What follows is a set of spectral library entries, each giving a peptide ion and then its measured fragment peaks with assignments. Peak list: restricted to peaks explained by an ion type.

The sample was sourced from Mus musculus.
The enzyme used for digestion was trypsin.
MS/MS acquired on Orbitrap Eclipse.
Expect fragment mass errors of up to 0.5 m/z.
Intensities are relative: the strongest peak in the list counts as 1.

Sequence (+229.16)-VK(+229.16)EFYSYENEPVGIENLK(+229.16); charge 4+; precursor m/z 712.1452
376.2,0.60 (y1)
377.3,0.15 (y1 iso1)
482.1,0.14 (b4^2)
489.5,0.37 (y2)
550.0,0.09 (y8^2)
563.6,0.27 (b5^2)
603.4,0.25 (y3)
607.0,0.49 (b6^2)
688.7,0.51 (b7^2)
715.4,0.22 (y4-17)
732.4,0.26 (y4)
753.2,1.00 (b8^2)
787.4,0.11 (a3)
809.8,0.41 (b9^2)
861.1,0.14 (y13^2)
874.4,0.46 (b10^2)
902.5,0.30 (y6)
903.7,0.15 (y6 iso1)
972.9,0.13 (b12^2)
1001.6,0.12 (y7)
Probability correct: 0.99

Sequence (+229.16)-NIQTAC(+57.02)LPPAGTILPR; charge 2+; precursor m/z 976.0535
255.2,0.23 (y2-17)
272.2,0.26 (y2)
316.3,0.35 (a1)
344.3,1.00 (b1)
429.4,0.35 (a2)
457.3,0.58 (b2)
458.3,0.17 (b2 iso1)
585.4,0.29 (b3)
686.3,0.18 (b4)
757.5,0.18 (b5)
889.4,0.18 (a6)
904.6,0.14 (y9-17)
917.4,0.42 (b6)
918.4,0.21 (b6 iso1)
921.5,0.43 (y9)
1030.5,0.23 (b7)
Probability correct: 0.99

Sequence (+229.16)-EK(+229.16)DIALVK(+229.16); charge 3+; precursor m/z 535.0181
359.2,0.09 (b1)
376.3,0.23 (y1)
416.4,1.00 (b3^2)
473.0,0.26 (b4^2)
475.4,0.16 (y2)
508.4,0.32 (b5^2)
529.2,0.08 (parent-18^3)
565.1,0.29 (b6^2)
623.4,0.09 (y7^2)
659.5,0.18 (y4)
772.5,0.17 (y5)
773.5,0.08 (y5 iso1)
944.5,0.04 (b4)
1015.6,0.06 (b5)
1128.7,0.05 (b6)
Probability correct: 0.99

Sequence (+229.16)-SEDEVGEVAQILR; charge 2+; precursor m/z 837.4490
288.3,0.13 (y2)
317.1,0.18 (b1)
418.3,0.14 (a2)
428.1,0.13 (b2-18)
446.2,0.31 (b2)
561.2,0.69 (b3)
562.3,0.12 (b3 iso1)
600.4,0.14 (y5)
690.3,0.51 (b4)
699.5,0.25 (y6)
771.4,0.09 (b5-18)
789.5,0.52 (b5)
828.5,0.24 (y7)
846.3,0.29 (b6)
885.5,0.24 (y8)
975.5,1.00 (b7)
984.6,0.31 (y9)
1074.5,0.32 (b8)
1113.6,0.54 (y10)
1145.5,0.35 (b9)
1228.6,0.28 (y11)
1273.6,0.32 (b10)
1357.7,0.14 (y12)
Probability correct: 0.99

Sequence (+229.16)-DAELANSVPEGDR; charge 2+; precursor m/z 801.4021
290.1,0.09 (y2)
330.1,0.12 (y3-17)
345.2,0.69 (b1)
347.1,0.61 (y3)
388.3,0.25 (a2)
416.3,0.42 (b2)
517.3,0.34 (a3)
545.3,1.00 (b3)
573.4,0.52 (y5)
630.5,0.13 (a4)
658.4,0.38 (b4)
729.4,0.48 (b5)
759.5,0.08 (y7)
843.5,0.63 (b6)
873.4,0.15 (y8)
912.5,0.23 (b7-18)
944.5,0.24 (y9)
1057.5,0.09 (y10)
1257.6,0.30 (y12)
Probability correct: 0.99